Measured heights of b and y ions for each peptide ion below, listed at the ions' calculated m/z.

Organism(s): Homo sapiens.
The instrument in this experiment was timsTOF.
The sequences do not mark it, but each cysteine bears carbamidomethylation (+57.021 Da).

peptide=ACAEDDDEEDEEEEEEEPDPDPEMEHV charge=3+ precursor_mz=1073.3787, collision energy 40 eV
432.155 58 b4
583.245 100 y10(2+)
662.209 85 b6
741.324 9 y6
906.278 31 b8
953.403 47 y8
1150.348 22 b10
1165.483 71 y10
1279.390 10 b11

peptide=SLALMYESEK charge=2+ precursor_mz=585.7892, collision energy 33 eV
272.160 47 b3
276.155 45 y2
363.187 52 y3
492.230 35 y4
516.285 40 b5
655.293 100 y5
786.334 61 y6
899.418 34 y7
970.455 58 y8
1083.539 15 y9

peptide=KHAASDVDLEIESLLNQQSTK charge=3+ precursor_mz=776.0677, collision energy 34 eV
412.698 100 b8(2+)
463.251 89 y4
469.241 60 b9(2+)
495.267 49 b5
509.780 52 y9(2+)
533.762 41 b10(2+)
574.301 73 y10(2+)
590.304 68 b11(2+)
591.310 60 y5
610.294 55 b6
654.825 38 b12(2+)
698.341 16 b13(2+)
705.353 90 y6
709.363 46 b7
754.883 25 b14(2+)
811.425 40 b15(2+)
818.437 57 y7
824.390 6 b8
868.447 50 b16(2+)
931.521 22 y8
932.476 86 b17(2+)
937.474 35 b9
1018.553 25 y9
1066.516 32 b10
1147.595 15 y10
1179.600 34 b11
1260.679 19 y11

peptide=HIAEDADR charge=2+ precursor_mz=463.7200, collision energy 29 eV
175.119 15 y1
251.150 11 b2
361.183 33 y3
476.210 21 y4
566.257 8 b5
605.253 8 y5
637.294 6 b6
676.290 100 y6
752.321 9 b7
789.374 33 y7

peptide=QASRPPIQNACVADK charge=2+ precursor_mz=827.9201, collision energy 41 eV
432.245 89 y4
443.236 100 b4
592.276 72 y5
663.313 95 y6
750.426 52 b7
878.484 95 b8
992.527 84 b9
1212.604 14 y11
1223.595 47 b11

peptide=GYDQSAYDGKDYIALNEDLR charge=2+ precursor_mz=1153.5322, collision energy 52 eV
288.203 88 y2
403.230 81 y3
464.178 100 b4
532.273 83 y4
830.437 55 y7
943.521 15 y8
1106.584 29 y9

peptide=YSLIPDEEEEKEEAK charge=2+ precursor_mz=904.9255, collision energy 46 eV
251.103 42 b2
364.187 100 b3
477.271 39 b4
733.373 59 y6
991.458 47 y8
1120.500 46 y9
1332.580 45 y11
1333.616 51 b11
1445.664 23 y12
1591.701 33 b13